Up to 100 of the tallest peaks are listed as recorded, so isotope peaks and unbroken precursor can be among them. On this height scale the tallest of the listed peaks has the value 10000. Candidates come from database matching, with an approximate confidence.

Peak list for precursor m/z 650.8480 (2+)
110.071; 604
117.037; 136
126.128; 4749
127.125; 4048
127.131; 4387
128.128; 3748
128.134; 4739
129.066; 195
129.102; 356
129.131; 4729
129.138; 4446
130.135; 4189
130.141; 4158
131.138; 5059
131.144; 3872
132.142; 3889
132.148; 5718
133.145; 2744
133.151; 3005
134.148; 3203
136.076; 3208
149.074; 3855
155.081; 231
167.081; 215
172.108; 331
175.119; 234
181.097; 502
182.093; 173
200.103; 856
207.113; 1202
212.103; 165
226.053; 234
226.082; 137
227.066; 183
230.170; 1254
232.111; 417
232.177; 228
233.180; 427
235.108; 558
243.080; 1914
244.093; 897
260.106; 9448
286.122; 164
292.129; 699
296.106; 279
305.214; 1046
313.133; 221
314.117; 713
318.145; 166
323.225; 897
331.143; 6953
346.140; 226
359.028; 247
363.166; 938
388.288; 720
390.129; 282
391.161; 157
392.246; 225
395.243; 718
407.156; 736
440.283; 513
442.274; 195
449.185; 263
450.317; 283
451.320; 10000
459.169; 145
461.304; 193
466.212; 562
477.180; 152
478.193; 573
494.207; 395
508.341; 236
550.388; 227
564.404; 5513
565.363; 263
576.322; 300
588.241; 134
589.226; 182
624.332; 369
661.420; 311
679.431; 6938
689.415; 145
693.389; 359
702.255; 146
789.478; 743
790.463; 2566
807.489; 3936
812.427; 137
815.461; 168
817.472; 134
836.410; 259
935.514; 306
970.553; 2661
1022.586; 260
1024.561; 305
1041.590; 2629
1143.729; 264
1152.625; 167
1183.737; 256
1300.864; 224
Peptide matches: {"MQAYQDIK[TMTpro]": 0.99}
Mods: a TMTpro tag on K8 | Neutral mass: 1299.681 Da | Residues the ladder does not order: M1-Q2
Fragment ions: 451.32 y1, 564.40 y2, 679.43 y3, 807.49 y4, 970.55 y5, 1041.59 y6, 260.11 b2, 331.14 b3, 494.21 b4, 661.42 y3-H2O, 789.48 y4-H2O, 790.46 y4-NH3, 395.24 y4-H2O^2, 1024.56 y6-NH3, 1152.63 y7-NH3, 576.32 y7-H2O^2, 243.08 b2-NH3, 313.13 b3-H2O, 314.12 b3-NH3, 477.18 b4-NH3, 232.11 a2, 466.21 a4, 172.11 int(QA-CO), 200.10 int(QA), 207.11 int(AY-CO), 235.11 int(AY), 244.09 int(QD), 292.13 int(YQ), 363.17 int(QAY), 407.16 int(YQD), 478.19 int(AYQD), 136.08 Imm-Y, 305.21 cleaved tag, 126.13 reporter, 127.13 reporter, 127.13 reporter, 128.13 reporter, 128.13 reporter, 129.13 reporter, 129.14 reporter, 130.14 reporter, 130.14 reporter, 131.14 reporter, 131.14 reporter, 132.14 reporter, 132.15 reporter, 133.15 reporter, 133.15 reporter, 134.15 reporter

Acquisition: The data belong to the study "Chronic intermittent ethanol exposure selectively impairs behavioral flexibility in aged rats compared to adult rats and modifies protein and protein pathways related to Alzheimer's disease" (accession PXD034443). Species sampled: Rattus norvegicus. Sample conditions: material: hippocampus; time: young adult (8 weeks old at start); tmt mix: ethanol gavage and water gavage rats; fraction: 15. The protease here was trypsin. Instrument of acquisition: Q Exactive HF.